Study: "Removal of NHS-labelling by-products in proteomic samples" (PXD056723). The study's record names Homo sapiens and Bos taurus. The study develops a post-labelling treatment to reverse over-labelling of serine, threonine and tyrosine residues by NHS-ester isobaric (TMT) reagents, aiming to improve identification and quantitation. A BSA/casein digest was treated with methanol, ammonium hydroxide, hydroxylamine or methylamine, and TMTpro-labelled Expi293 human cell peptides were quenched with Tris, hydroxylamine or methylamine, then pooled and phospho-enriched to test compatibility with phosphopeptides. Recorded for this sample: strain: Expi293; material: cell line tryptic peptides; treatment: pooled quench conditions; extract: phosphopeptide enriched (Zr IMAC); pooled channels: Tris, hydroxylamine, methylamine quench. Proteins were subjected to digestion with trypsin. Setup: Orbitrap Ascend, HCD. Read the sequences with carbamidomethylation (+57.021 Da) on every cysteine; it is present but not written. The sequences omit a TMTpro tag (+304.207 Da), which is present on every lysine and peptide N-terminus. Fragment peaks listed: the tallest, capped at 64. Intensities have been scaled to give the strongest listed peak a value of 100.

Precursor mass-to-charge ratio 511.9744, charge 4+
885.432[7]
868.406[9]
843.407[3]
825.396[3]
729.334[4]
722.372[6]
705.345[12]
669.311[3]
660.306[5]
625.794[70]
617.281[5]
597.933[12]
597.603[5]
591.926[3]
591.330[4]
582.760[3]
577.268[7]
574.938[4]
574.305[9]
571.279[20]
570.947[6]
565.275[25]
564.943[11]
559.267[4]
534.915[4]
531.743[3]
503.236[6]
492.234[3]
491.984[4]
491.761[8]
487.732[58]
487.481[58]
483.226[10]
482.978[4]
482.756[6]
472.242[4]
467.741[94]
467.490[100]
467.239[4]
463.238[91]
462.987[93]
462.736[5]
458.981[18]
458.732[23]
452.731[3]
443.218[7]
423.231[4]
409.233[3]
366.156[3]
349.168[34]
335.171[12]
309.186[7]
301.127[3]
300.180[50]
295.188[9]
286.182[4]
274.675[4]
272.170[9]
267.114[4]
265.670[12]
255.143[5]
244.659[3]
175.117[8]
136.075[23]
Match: S(ph)RS(ph)PMHYMYRPR
Certainty: 99%
Modifications: phosphorylation on S1 and phosphorylation on S3; Precursor error: -10.4 ppm; Backbone bonds with an ion: 7 of 11; Organism: Homo sapiens; Precursor neutral mass: 2043.868 Da; Stretches of unproven order: S1-S3, M5-H6, Y9-R10
Fragment annotation:
Y immonium 136.075
y1 175.117
y2-17 255.143
b2-98^2 265.670
y2 272.170
b3-98^2 349.168
int PMH 366.156
y6^2 443.218
parent-98^4 487.481
parent-98^4 M+1 487.732
y7-17^2 503.236
b6-98^2 531.743
y4-17 574.305
y8^2 577.268
y4 591.330
y9-17^2 617.281
y9^2 625.794
y10-98^2 660.306
y5-17 705.345
y5 722.372
y6-17 868.406
y6 885.432